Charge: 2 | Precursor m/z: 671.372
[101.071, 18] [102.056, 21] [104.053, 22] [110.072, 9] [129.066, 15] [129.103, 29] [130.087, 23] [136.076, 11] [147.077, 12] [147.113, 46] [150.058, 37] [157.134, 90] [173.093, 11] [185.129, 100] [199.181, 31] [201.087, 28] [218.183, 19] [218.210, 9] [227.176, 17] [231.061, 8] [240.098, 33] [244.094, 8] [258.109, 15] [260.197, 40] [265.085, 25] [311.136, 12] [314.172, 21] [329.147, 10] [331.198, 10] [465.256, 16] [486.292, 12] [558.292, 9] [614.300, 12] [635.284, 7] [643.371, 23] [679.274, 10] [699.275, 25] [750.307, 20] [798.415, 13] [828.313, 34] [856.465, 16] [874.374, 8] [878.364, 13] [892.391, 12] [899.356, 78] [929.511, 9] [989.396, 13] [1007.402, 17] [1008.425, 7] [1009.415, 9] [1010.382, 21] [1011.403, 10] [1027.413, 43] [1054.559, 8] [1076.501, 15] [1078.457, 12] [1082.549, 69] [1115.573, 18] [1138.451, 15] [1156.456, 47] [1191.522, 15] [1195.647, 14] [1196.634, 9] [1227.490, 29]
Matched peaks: 102.06 (E immonium); 129.10 (y1-18); 130.09 (y1-17); 147.11 (y1); 199.18 (a2); 227.18 (b2); 260.20 (y2); 314.17 (y6-17^2+); 465.26 (y8^2+); 486.29 (y4); 558.29 (y10^2+); 929.51 (y8); 1054.56 (a10); 1082.55 (b10); 1115.57 (y10)
Proposed sequence: LLADERSAPEIK
Confidence in the match: probable, 90%
Runners-up: none
Chemical formula: C58H100N16O20 | Matched intensity: 26% | Bonds covered: 5 of 11 | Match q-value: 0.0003 | Precursor neutral mass: 1340.729 Da | Residues whose order the peaks leave open: A3-D4, E5-A8, P9-E10

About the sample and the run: The sample was obtained from Mus musculus. Recorded for this sample: strain: C57BL/10J; extract: SDS lysate, MED FASP LysC and trypsin digest. The protein sample was treated with trypsin for digestion. The peptide ions were fragmented by HCD; the mass spectrometer was Q Exactive HF.